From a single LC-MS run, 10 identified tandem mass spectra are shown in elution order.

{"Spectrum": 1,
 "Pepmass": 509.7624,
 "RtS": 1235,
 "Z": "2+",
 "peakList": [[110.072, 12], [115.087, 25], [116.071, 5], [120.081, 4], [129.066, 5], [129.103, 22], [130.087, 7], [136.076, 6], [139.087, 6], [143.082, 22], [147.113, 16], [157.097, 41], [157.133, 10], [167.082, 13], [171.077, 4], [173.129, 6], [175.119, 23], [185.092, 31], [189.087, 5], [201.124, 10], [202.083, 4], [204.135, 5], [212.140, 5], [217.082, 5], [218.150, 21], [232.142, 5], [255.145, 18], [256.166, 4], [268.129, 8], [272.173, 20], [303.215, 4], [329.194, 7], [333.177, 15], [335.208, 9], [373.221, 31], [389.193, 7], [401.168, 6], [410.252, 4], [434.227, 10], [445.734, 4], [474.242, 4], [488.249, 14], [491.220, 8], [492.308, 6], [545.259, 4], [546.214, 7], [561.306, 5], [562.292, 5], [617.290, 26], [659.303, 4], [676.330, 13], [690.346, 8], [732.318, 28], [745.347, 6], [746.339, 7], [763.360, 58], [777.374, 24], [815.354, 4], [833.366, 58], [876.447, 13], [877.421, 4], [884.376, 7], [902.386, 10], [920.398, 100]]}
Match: AGLSEEEKR, probability 0.90
Share of listed intensity explained: 10%
Measured neutral mass: 1017.510 Da
Peak identities: 129.066 b2, 175.119 y1, 303.215 y2, 389.193 y6²⁺, 445.734 y7²⁺, 474.242 y8²⁺, 561.306 y4, 690.346 y5, 777.374 y6

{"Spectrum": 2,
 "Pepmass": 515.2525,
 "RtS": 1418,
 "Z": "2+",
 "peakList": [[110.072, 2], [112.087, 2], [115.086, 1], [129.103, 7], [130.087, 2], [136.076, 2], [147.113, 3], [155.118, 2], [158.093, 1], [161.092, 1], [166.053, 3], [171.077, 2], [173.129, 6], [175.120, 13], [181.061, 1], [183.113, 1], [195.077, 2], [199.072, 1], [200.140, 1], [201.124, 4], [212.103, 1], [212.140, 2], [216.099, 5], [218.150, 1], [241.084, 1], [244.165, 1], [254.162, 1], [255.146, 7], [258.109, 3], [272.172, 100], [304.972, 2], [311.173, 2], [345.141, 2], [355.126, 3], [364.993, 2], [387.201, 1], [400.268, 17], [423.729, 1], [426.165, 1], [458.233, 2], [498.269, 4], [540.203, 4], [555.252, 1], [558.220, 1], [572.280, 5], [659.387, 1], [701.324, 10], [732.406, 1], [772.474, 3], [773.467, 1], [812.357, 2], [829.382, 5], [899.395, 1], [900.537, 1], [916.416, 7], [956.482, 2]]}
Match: LSQENADPR, probability 0.99
Share of listed intensity explained: 67%
Protein: Protein BCCIP homolog (A0A8R2R614)
Measured neutral mass: 1028.490 Da
Peak identities: 112.087 imm(R-NH3), 158.093 y1-NH3, 173.129 a2, 175.120 y1, 183.113 b2-H2O, 201.124 b2, 216.099 internal SQ, 254.162 y2-H2O, 255.146 y2-NH3, 258.109 internal QE, 272.172 y2, 311.173 b3-H2O, 345.141 internal SQE, 387.201 y3, 572.280 y5, 701.324 y6, 812.357 y7-NH3, 829.382 y7, 899.395 y8-NH3, 916.416 y8

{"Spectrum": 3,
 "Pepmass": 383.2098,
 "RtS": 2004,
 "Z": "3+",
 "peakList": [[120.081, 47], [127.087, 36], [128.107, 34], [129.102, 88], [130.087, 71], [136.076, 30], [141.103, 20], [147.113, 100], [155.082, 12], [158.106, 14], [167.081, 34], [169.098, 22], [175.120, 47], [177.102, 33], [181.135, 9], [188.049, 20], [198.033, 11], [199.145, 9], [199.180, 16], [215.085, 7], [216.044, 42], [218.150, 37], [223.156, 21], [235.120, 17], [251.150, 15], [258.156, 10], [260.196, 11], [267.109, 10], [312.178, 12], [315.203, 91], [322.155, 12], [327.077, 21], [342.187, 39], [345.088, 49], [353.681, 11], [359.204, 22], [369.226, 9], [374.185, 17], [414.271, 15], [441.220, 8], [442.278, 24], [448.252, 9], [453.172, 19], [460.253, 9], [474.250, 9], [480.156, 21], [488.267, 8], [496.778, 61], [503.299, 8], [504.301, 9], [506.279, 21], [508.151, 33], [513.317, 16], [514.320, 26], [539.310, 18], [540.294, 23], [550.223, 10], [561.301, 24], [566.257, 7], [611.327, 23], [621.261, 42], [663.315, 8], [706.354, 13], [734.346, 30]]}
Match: APHEGEIVPAK, probability 0.99
Share of listed intensity explained: 36%
Measured neutral mass: 1146.608 Da
Peak identities: 129.102 y1-H2O, 130.087 y1-NH3, 141.103 a2, 147.113 y1, 158.106 y3²⁺, 169.098 b2, 218.150 y2, 315.203 y3, 414.271 y4, 453.172 internal HEGE, 550.223 internal PHEGE, 621.261 b6, 663.315 internal PHEGEI, 706.354 a7, 734.346 b7

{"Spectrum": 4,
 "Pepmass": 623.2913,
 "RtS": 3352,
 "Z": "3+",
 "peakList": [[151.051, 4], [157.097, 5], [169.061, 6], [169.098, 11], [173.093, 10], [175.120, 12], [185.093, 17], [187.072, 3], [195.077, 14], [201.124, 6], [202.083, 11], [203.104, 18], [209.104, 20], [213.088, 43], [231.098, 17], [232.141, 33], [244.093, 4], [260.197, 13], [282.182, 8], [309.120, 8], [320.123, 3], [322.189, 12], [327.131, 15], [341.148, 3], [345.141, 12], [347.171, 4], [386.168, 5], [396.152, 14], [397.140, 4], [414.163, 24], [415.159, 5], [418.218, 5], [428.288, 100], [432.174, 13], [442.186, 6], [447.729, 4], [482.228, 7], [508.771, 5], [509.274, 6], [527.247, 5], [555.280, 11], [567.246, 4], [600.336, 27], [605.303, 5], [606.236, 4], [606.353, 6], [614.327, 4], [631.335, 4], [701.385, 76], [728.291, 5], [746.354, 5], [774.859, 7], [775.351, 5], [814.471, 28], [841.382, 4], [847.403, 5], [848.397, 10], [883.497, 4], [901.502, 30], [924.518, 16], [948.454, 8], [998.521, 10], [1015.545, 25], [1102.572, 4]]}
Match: TAFGDANDKTTDNVGWR, probability 0.90
Share of listed intensity explained: 8%
Protein: Microvitellogenin-like (A0A8R2R0U4)
Measured neutral mass: 1866.852 Da
Peak identities: 173.093 b2, 175.120 y1, 418.218 y3, 631.335 y5, 746.354 y6, 774.859 y14²⁺, 847.403 y7, 848.397 y15²⁺, 948.454 y8

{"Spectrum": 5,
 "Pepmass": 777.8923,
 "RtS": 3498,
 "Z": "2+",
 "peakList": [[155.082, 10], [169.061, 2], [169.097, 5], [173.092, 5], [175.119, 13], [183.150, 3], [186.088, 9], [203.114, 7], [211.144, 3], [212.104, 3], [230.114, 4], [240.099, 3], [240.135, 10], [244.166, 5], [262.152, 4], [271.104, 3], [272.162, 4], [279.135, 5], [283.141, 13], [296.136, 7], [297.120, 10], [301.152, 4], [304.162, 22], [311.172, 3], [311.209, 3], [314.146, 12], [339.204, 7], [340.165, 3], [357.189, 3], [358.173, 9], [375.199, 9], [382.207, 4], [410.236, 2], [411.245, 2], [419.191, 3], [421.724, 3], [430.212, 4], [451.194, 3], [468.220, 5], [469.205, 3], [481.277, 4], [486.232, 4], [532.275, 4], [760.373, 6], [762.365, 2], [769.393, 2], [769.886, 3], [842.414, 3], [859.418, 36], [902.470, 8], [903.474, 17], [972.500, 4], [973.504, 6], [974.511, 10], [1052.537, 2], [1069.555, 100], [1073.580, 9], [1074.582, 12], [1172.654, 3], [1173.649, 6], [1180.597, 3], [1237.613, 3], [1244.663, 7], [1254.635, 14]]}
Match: ATQGQPLPTEIDER, probability 0.99
Share of listed intensity explained: 61%
Measured neutral mass: 1553.770 Da
Peak identities: 155.082 b2-H2O, 173.092 b2, 175.119 y1, 183.150 internal PL-CO, 186.088 internal QG, 211.144 internal PL, 212.104 internal TQ-H2O, 230.114 internal TQ, 283.141 b3-H2O, 301.152 b3, 304.162 y2, 314.146 internal QGQ, 339.204 internal QPL, 340.165 b4-H2O, 358.173 b4, 419.191 y3, 430.212 y7²⁺, 468.220 b5-H2O, 469.205 b5-NH3, 486.232 b5, 532.275 y4, 762.365 y6, 859.418 y7, 972.500 y8, 1052.537 y9-NH3, 1069.555 y9, 1180.597 y10-NH3, 1237.613 y11-NH3, 1254.635 y11

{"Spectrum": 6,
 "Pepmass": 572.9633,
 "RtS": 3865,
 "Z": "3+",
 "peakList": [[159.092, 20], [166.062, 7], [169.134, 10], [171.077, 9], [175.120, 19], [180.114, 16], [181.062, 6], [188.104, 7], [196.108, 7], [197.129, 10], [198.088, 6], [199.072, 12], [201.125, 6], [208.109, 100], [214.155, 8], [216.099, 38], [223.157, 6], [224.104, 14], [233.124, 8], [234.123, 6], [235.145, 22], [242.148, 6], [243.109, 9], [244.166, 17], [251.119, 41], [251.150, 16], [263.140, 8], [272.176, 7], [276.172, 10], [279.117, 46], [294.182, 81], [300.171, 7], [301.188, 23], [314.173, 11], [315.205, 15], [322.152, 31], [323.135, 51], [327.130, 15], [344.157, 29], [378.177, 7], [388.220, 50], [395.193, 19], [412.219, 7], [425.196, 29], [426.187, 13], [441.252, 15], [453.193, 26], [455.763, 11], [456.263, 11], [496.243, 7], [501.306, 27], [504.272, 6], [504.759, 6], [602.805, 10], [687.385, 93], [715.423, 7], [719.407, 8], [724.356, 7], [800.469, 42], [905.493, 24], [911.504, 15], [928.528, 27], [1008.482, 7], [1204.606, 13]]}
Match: YVLHPVFHEVYGEK, probability 0.90
Share of listed intensity explained: 6%
Protein: Transferrin (692564, O97158)
Measured neutral mass: 1715.868 Da
Peak identities: 235.145 a2, 263.140 b2, 496.243 y4, 602.805 y10²⁺, 724.356 y6, 1008.482 y8, 1204.606 y10
Further peaks fit a co-eluting peptide: TNQIWISGPK, charge 2, m/z 572.31; its peaks: 216.099 b2, 244.166 y2, 301.188 y3, 344.157 b3, 388.220 y4, 501.306 y5, 687.385 y6, 800.469 y7, 928.528 y8

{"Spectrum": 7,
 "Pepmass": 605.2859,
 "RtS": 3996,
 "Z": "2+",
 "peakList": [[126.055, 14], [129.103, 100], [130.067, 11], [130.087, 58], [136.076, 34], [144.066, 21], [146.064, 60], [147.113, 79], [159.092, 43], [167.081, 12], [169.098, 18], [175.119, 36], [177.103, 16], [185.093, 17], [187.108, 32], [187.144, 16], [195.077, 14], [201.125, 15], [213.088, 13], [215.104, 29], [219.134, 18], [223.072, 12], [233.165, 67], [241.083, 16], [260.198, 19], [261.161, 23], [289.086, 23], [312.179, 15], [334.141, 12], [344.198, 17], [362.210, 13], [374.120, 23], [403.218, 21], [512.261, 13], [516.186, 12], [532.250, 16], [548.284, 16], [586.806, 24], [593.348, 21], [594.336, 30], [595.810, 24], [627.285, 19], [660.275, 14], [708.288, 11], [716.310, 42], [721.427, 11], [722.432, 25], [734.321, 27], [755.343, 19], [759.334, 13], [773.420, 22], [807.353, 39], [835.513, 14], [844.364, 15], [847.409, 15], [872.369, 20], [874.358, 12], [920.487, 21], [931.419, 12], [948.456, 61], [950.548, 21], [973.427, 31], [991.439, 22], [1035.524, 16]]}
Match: VDDSKDFPSLS, probability 0.90
Share of listed intensity explained: 14%
Protein: Vasa intronic protein (101741313, H9JB09)
Measured neutral mass: 1208.557 Da
Peak identities: 187.108 a2, 201.125 y2-H2O, 215.104 b2, 219.134 y2, 403.218 y4, 660.275 b6, 807.353 b7, 973.427 b9-H2O, 991.439 b9

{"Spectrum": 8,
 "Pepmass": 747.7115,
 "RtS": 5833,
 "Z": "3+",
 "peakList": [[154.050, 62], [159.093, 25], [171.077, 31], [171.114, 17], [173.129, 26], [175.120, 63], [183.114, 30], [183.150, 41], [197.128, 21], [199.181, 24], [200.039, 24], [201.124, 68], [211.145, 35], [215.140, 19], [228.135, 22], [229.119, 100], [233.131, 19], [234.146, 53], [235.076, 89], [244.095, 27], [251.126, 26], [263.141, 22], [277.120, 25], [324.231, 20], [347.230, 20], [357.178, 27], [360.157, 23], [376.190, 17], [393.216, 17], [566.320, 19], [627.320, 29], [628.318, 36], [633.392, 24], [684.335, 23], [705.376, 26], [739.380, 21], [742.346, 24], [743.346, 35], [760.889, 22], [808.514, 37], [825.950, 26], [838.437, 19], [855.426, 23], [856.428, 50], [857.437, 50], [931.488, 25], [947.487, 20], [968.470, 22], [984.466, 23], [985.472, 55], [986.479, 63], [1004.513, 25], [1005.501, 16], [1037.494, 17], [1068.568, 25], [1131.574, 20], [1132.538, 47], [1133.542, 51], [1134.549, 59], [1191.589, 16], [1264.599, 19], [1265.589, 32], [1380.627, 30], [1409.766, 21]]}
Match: SM[Oxidation]LNELQGGNLHDLQDILSK, probability 0.90
Share of listed intensity explained: 18%
Measured neutral mass: 2240.113 Da
Peak identities: 171.077 b2-CH4SO, 234.146 y2, 235.076 b2, 347.230 y3, 705.376 y13²⁺, 760.889 y14-NH3²⁺, 825.950 y15²⁺, 947.487 y17²⁺, 1004.513 b18²⁺, 1068.568 y9, 1409.766 y13

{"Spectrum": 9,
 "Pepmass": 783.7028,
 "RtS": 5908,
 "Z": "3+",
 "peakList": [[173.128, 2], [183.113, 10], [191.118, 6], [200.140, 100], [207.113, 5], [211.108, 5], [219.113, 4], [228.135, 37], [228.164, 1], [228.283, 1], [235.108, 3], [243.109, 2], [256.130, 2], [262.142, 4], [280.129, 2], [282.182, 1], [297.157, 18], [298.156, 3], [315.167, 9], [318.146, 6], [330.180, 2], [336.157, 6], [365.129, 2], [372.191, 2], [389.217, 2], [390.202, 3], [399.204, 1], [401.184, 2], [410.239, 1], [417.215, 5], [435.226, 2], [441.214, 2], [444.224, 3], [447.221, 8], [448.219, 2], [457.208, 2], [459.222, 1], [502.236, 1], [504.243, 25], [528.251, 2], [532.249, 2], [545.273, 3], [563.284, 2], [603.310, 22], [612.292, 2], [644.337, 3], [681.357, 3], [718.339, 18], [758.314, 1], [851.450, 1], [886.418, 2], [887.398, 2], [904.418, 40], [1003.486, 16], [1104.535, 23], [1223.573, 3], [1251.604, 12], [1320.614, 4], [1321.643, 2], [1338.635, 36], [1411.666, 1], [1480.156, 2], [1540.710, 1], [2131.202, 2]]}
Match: AFIGC[Carbamidomethyl]FLETSPC[Carbamidomethyl]DAVSGDFKK, probability 0.90
Share of listed intensity explained: 5%
Protein: Chemosensory protein 7 (CSP11, Q3LB95)
Measured neutral mass: 2348.087 Da
Peak identities: 191.118 a2, 219.113 b2, 389.217 b4, 612.292 y11²⁺, 681.357 y6, 851.450 y8, 1223.573 b11, 1411.666 y13, 1540.710 y14
Further peaks fit a co-eluting peptide: NISFTVWDVGGQDK, charge 2, m/z 783.39; its peaks: 228.135 b2, 262.142 y2, 315.167 b3, 447.221 y4, 504.243 y5, 563.284 b5, 603.310 y6, 718.339 y7, 904.418 y8, 1003.486 y9, 1104.535 y10, 1251.604 y11, 1338.635 y12

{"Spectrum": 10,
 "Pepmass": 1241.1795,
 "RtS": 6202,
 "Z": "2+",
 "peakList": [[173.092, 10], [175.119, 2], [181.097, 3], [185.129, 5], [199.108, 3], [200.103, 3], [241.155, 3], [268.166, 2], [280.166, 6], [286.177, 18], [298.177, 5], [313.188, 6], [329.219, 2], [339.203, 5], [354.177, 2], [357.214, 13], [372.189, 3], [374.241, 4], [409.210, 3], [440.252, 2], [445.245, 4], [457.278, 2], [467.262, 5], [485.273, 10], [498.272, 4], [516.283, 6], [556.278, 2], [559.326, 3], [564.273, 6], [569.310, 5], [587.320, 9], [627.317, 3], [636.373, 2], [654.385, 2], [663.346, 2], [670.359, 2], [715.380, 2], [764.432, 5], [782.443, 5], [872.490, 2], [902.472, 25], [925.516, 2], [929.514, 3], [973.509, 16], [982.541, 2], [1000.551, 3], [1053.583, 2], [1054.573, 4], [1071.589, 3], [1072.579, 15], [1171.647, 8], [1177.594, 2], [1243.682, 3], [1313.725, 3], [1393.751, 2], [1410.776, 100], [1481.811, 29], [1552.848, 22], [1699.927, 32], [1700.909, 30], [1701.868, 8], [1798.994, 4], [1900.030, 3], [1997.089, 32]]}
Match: TALAQPTVFAAPAAVVAPAAVSSQSR, probability 0.99
Share of listed intensity explained: 82%
Protein: Putative cuticle protein (BmorCPH16, C0H6H2)
Measured neutral mass: 2480.344 Da
Peak identities: 173.092 b2, 175.119 y1, 181.097 internal PT-H2O, 185.129 internal AL, 199.108 internal PT, 200.103 internal AQ, 268.166 b3-H2O, 280.166 internal PTV-H2O, 286.177 b3, 298.177 internal PTV, 313.188 internal LAQ, 329.219 a4, 339.203 b4-H2O, 357.214 b4, 445.245 internal PTVF, 457.278 a5, 467.262 b5-H2O, 485.273 b5, 516.283 internal PTVFA, 564.273 y5, 587.320 internal PTVFAA, 663.346 y6, 764.432 b8-H2O, 782.443 b8, 902.472 y9, 929.514 b9, 973.509 y10, 982.541 b10-H2O, 1000.551 b10, 1053.583 b11-H2O, 1071.589 b11, 1072.579 y11, 1171.647 y12, 1313.725 y14, 1393.751 y15-NH3, 1410.776 y15, 1481.811 y16, 1552.848 y17, 1699.927 y18, 1798.994 y19, 1900.030 y20, 1997.089 y21

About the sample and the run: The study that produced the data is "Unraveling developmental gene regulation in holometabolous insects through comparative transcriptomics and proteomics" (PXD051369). The sample analysed here came from Bombyx mori. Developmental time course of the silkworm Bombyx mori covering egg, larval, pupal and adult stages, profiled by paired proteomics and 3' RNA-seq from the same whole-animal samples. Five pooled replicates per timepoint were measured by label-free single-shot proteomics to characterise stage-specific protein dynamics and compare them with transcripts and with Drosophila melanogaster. Experimental condition: material: whole animal; time: pupa, day 3 post-pupation; stage: pupa. Enzyme: trypsin. The peptide ions were fragmented by HCD; the mass spectrometer was Orbitrap Exploris 480.